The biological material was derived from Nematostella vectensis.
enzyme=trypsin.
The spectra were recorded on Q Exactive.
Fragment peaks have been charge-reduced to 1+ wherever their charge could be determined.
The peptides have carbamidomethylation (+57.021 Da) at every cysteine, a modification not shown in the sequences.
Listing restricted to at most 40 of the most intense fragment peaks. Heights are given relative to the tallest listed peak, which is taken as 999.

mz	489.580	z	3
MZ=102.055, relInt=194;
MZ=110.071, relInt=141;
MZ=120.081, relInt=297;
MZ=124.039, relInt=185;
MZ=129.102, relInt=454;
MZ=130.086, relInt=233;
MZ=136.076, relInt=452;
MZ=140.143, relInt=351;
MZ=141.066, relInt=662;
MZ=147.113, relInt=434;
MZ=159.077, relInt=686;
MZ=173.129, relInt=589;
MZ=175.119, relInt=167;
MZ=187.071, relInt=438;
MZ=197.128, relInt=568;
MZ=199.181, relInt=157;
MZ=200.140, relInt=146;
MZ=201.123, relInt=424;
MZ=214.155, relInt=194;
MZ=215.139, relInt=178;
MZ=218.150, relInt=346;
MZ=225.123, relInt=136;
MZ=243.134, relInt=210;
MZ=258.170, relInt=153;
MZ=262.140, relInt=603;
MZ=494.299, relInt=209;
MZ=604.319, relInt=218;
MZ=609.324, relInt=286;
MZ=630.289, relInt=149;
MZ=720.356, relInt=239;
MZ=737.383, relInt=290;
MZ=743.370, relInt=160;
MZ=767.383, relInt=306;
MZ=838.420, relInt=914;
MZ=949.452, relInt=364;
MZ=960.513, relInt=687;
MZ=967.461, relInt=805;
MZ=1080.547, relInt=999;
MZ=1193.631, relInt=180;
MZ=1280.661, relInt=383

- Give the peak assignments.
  {"175.119": "y1+", "604.319": "y4+", "767.383": "y5+", "838.420": "y6+", "967.461": "y7+", "1080.547": "y8+", "1193.631": "y9+", "1280.661": "y10+", "187.071": "b2+", "949.452": "y7-H2O+", "159.077": "a2+", "173.129": "internal SL-CO", "201.123": "internal SL", "215.139": "internal LE-CO", "225.123": "internal LE-H2O", "243.134": "internal LE", "102.055": "imm E", "136.076": "imm Y"}

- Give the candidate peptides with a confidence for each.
  GESLLEAYDKWR
Confidence: very strong, 99%
Lower-ranked matches: none

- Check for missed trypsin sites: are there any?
  Total missed: 1 (after K10).

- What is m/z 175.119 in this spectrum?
  The peak at m/z 175.119 is the ion y1+, which here means the last residue (R), charge 1+.

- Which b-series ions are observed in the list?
  b2.

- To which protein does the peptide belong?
  dihydropyrimidinase (NEMVEDRAFT_v1g161336, A7RPQ7), residues 107 to 118.